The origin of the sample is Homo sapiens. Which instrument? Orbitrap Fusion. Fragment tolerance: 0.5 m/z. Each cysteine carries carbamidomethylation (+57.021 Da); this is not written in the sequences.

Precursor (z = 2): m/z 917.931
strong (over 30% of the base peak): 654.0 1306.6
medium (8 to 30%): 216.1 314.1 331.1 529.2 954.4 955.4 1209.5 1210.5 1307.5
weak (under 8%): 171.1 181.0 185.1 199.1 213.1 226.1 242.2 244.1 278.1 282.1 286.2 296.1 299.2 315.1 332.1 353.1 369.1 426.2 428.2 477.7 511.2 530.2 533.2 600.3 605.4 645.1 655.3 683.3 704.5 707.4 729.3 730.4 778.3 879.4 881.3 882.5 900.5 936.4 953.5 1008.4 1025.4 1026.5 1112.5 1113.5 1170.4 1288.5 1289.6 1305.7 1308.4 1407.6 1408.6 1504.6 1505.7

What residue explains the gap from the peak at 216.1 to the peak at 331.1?
The spacing of 115.0 matches aspartate (D), whose residue mass is 115.0.

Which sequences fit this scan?
SQDPTPPSAPQEATEGSK[Label:13C(6)15N(2)], 0.99

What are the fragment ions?
242.2 -> y(2) +SK[Label:13C(6)15N(2)], 299.2 -> y(3) +G, 600.3 -> y(6) +ATE, 729.3 -> y(7) +E, 954.4 -> y(9) +PQ, 477.7 -> y(9) 2+, 1025.4 -> y(10) +A, 1112.5 -> y(11) +S, 1209.5 -> y(12) +P, 605.4 -> y(12) 2+, 1306.6 -> y(13) +P, 654.0 -> y(13) 2+, 704.5 -> y(14) 2+ +T, 1504.6 -> y(15) +P, 216.1 -> b(2) +SQ, 331.1 -> b(3) +D, 881.3 -> b(9), 282.1 -> y(3)-NH3, 936.4 -> y(9)-H2O, 1008.4 -> y(10)-NH3, 199.1 -> b(2)-NH3, 314.1 -> b(3)-NH3, 529.2 -> b(5) or y(5), 882.5 -> b(9) isotope, 955.4 -> y(9) isotope, 1026.5 -> y(10) isotope, 1113.5 -> y(11) isotope, 1210.5 -> y(12) isotope, 1307.5 -> y(13) isotope, 1505.7 -> y(15) isotope

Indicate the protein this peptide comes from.
Serine/threonine-protein phosphatase 6 regulatory subunit 1 (PPP6R1, Q9UPN7), residues 770 to 787.

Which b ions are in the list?
b2, b3 and b9.

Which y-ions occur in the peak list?
y2, y3, y6, y7, y9, y10, y11, y12, y13, y14 and y15.

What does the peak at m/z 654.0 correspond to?
The ion y(13) 2+ gives the peak at m/z 654.0; it corresponds to the last 13 residues (PPSAPQEATEGSK), charge 2+.